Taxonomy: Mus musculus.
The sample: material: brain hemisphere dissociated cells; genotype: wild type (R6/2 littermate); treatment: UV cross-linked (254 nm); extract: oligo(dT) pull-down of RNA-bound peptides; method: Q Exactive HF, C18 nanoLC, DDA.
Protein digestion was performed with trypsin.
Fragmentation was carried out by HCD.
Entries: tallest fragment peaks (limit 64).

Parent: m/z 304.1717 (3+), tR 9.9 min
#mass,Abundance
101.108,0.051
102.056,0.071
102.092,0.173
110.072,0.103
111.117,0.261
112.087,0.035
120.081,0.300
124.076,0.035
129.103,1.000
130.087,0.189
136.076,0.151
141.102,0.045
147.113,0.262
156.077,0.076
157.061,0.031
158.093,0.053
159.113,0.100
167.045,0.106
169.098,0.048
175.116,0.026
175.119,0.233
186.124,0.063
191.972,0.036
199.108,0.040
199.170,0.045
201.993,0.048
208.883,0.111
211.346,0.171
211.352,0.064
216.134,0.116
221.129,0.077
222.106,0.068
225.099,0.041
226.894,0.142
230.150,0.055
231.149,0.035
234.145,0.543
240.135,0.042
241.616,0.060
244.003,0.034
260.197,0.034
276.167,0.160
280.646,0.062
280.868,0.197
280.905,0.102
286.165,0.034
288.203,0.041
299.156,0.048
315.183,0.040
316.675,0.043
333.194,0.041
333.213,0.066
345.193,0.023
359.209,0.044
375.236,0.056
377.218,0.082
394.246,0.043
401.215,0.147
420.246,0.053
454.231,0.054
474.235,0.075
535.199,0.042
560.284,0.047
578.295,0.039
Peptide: KTFNSVSK
Match confidence: 0.99
PTMs: none; Elemental formula: C40H67N11O13; Theoretical neutral mass: 909.4920 Da; Matched intensity: 44%; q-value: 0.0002; Precursor neutral mass: 909.493 Da; Residues whose order the peaks leave open: K1-T2
Peak assignments:
ion	m/z
y1	147.113
y2	234.145
y3	333.213
y4	420.246
b2	230.150
b3	377.218
b5	578.295
y1-H2O	129.103
y1-NH3	130.087
y2-H2O	216.134
b3-H2O	359.209
b4-NH3	474.235
b5-H2O	560.284
b5-H2O++	280.646
a1	101.108
immonium F	120.081